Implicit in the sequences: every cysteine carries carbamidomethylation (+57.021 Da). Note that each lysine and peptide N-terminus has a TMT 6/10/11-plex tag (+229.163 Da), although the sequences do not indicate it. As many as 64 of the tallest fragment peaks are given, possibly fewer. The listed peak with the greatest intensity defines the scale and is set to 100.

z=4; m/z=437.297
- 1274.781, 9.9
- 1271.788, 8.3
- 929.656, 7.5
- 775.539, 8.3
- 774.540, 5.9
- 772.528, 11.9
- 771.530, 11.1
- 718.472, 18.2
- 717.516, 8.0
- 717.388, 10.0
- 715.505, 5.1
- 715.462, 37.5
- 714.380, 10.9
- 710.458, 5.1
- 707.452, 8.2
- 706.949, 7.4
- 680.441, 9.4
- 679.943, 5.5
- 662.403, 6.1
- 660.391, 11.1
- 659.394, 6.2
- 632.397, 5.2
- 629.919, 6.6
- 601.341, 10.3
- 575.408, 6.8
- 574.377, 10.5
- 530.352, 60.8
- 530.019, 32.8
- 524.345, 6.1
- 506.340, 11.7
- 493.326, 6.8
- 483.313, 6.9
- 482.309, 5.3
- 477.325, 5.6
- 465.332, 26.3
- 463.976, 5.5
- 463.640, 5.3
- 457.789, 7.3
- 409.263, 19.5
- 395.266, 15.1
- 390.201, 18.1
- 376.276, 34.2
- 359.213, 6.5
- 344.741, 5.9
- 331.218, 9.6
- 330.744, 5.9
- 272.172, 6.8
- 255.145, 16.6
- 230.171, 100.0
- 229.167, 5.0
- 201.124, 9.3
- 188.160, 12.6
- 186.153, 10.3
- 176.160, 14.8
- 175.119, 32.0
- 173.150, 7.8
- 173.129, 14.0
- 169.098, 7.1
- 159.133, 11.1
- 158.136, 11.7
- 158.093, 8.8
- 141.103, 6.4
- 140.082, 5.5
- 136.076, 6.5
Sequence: TKEPVKK, 0.90
Calculated mass: 1745.1586 Da | Share of listed intensity explained: 25% | Protein match: Heterogeneous nuclear ribonucleoprotein D0 (Hnrnpd, Q60668) | Position in protein: 177-183 | Taxon: Mus musculus
Peak labels:
- 1274.781, 9.9 none
- 1271.788, 8.3 none
- 929.656, 7.5 y4
- 775.539, 8.3 none
- 774.540, 5.9 none
- 772.528, 11.9 none
- 771.530, 11.1 none
- 718.472, 18.2 none
- 717.516, 8.0 none
- 717.388, 10.0 none
- 715.505, 5.1 none
- 715.462, 37.5 none
- 714.380, 10.9 none
- 710.458, 5.1 none
- 707.452, 8.2 none
- 706.949, 7.4 none
- 680.441, 9.4 none
- 679.943, 5.5 none
- 662.403, 6.1 none
- 660.391, 11.1 none
- 659.394, 6.2 none
- 632.397, 5.2 none
- 629.919, 6.6 none
- 601.341, 10.3 none
- 575.408, 6.8 none
- 574.377, 10.5 none
- 530.352, 60.8 none
- 530.019, 32.8 none
- 524.345, 6.1 none
- 506.340, 11.7 none
- 493.326, 6.8 none
- 483.313, 6.9 none
- 482.309, 5.3 none
- 477.325, 5.6 none
- 465.332, 26.3 y4++
- 463.976, 5.5 none
- 463.640, 5.3 none
- 457.789, 7.3 b4++
- 409.263, 19.5 b3++
- 395.266, 15.1 none
- 390.201, 18.1 none
- 376.276, 34.2 y1
- 359.213, 6.5 none
- 344.741, 5.9 b2++
- 331.218, 9.6 b1
- 330.744, 5.9 none
- 272.172, 6.8 none
- 255.145, 16.6 none
- 230.171, 100.0 whole tag
- 229.167, 5.0 none
- 201.124, 9.3 none
- 188.160, 12.6 none
- 186.153, 10.3 none
- 176.160, 14.8 none
- 175.119, 32.0 none
- 173.150, 7.8 none
- 173.129, 14.0 none
- 169.098, 7.1 none
- 159.133, 11.1 none
- 158.136, 11.7 none
- 158.093, 8.8 none
- 141.103, 6.4 none
- 140.082, 5.5 none
- 136.076, 6.5 none

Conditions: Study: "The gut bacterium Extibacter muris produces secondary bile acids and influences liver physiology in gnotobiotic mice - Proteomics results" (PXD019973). Material from Mus musculus was analysed. Recorded for this sample: material: liver. Proteins were proteolysed with trypsin. The instrument in this experiment was Q Exactive HF.